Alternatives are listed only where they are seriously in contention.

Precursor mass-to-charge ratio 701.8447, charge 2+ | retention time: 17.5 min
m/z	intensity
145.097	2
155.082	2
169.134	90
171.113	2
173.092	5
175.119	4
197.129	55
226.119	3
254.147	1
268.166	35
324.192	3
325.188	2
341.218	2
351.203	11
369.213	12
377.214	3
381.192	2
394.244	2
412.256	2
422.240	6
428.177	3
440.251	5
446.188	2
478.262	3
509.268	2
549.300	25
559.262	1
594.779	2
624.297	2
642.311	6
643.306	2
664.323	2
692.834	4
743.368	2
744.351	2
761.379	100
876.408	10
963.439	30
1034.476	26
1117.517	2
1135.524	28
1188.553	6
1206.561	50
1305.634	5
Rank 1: PVATASDPDATTTR (prob. 0.99)
Mods: none
Molecular formula: C57H95N17O24
Error: +0.9 ppm
Intensity explained: 97%
Cleavages seen: 12 of 13
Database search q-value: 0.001
Source protein: Large ribosomal subunit protein uL4 (rplD, Q0RRS0)
Location: 3-16
Specificity: one end was not made by the enzyme
Order not fixed by the main ion series: none
Peak labels: 145.097 -> int(AT-CO) | 155.082 -> int(AT-H2O) | 169.134 -> a2 | 171.113 -> int(VA) | 173.092 -> int(AT) | 175.119 -> y1 | 197.129 -> b2 | 268.166 -> b3 | 341.218 -> a4 | 351.203 -> b4-H2O | 369.213 -> b4 | 377.214 -> y3 | 381.192 -> y7 2+ | 412.256 -> a5 | 422.240 -> b5-H2O | 440.251 -> b5 | 478.262 -> y4 | 509.268 -> b6-H2O | 549.300 -> y5 | 559.262 -> y11-H2O 2+ | 594.779 -> y12-H2O 2+ | 624.297 -> b7-H2O | 642.311 -> b7 | 664.323 -> y6 | 692.834 -> parent-H2O 2+ | 743.368 -> y7-H2O | 744.351 -> y7-NH3 | 761.379 -> y7 | 876.408 -> y8 | 963.439 -> y9 | 1034.476 -> y10 | 1117.517 -> y11-H2O | 1135.524 -> y11 | 1188.553 -> y12-H2O | 1206.561 -> y12 | 1305.634 -> y13

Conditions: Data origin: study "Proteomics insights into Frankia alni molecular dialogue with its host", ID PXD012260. The sample comes from Frankia alni ACN14a. Recorded for this sample: strain: ACN14a. Digest: trypsin. MS/MS acquired on Q Exactive.